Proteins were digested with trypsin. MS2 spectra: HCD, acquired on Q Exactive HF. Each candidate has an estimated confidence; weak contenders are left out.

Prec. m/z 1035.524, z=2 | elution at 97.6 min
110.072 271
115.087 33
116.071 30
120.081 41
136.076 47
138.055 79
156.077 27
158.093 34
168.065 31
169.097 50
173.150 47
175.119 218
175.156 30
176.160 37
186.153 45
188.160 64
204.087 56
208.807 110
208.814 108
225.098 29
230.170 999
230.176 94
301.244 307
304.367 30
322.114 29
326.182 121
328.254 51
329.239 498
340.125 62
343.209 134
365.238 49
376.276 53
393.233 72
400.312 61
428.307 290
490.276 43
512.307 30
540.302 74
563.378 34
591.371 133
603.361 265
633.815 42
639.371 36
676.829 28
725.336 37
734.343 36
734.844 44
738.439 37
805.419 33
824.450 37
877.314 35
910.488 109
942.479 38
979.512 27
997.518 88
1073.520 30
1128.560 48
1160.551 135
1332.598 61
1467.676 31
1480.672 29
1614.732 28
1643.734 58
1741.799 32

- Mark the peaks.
  175.119: y1, 343.209: y3, 490.276: y4, 603.361: y5, 805.419: y7, 942.479: y8, 1073.520: y9, 1160.551: y10, 1332.598: y12, 1741.799: y15, 329.239: b1, 428.307: b2, 591.371: b3, 738.439: b4, 910.488: b6, 997.518: b7, 1128.560: b8, 676.829: b10++, 1467.676: b11, 734.343: b11++, 158.093: y1-NH3, 326.182: y3-NH3, 979.512: b7-H2O, 725.336: b11-H2O++, 301.244: a1, 400.312: a2, 563.378: a3, 169.097: PA internal, 225.098: HS internal, 322.114: HSD-H2O internal, 340.125: HSD internal, 110.072: H immonium, 120.081: F immonium, 136.076: Y immonium, 230.170: cleaved tag, 734.844: b11++ isotope

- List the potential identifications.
  [TMT6plex]-VVYFGDSMHSDIFPAR (firm)

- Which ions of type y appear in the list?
  y1, y3, y4, y5, y7, y8, y9, y10, y12 and y15.

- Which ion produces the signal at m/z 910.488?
  mz=910.488; ion=b6; description=the first 6 residues (VVYFGD), charge 1+

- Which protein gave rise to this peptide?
  5'-nucleotidase domain-containing protein 1 (NT5DC1, Q5TFE4), residues 308 to 323.

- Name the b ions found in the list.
  b1, b2, b3, b4, b6, b7, b8, b10 and b11.